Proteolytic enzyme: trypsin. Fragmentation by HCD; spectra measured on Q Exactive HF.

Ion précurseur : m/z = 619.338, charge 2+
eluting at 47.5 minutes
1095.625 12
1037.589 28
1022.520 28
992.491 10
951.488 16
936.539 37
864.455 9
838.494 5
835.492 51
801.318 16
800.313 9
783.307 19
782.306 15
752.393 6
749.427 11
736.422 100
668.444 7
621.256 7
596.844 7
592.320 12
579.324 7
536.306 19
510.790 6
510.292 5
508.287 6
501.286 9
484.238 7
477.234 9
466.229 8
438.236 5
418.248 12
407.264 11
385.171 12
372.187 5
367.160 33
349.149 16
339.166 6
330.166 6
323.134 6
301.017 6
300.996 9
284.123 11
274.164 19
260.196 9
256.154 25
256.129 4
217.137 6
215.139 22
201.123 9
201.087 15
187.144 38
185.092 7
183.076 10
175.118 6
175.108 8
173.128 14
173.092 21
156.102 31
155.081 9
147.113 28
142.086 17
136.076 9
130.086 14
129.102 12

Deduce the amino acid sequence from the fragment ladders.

For the precursor at m/z 619.338 in charge state 2+, the neutral mass is 1236.661 Da.

y series, C-terminal end first, starting from the mass of water plus a proton (19.018):
y1 147.113: +128.095 = K
y2 260.196: +113.083 = L/I
y3 407.264: +147.068 = F
y4 536.306: +129.042 = E
y? 736.422: +200.116 = perhaps L/I + S, or T + V (order unknown)
y? 835.492: +99.070 = V
y? 936.539: +101.047 = T
y? 1037.589: +101.050 = T
From: last y ion; to: whole peptide (MH+); difference: 200.08 = perhaps A + E, or C + P (order unknown)

Combined: <gap 200.08>TTV<gap 200.116>EFLK. These steps give only the mass of each gap. Leu and Ile weigh the same, so both are written L.

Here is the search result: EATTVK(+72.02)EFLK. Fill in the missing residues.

200.08 = EA (calculated 200.080)
200.116 = K(+72.02) (calculated 200.116)
Calculated mass 1236.660 Da; observed 1236.661 Da.

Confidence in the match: 0.90
Explained peaks: y1 147.113 | y2 260.196 | y3 407.264 | y4 536.306 | y5 736.422 | y6 835.492 | y6++ 418.248 | y7 936.539 | y8 1037.589 | b2 201.087 | y1-H2O 129.102 | y1-NH3 130.086 | y8-H2O++ 510.292 | b2-H2O 183.076 | b3-H2O 284.123 | b4-H2O 385.171 | b5-H2O 484.238 | a2 173.092 | internal TV-CO 173.128 | internal TV 201.123 | internal K(+72.02)E 330.166 | internal K(+72.02)EF 477.234 | y8-H2O++ isotope 510.790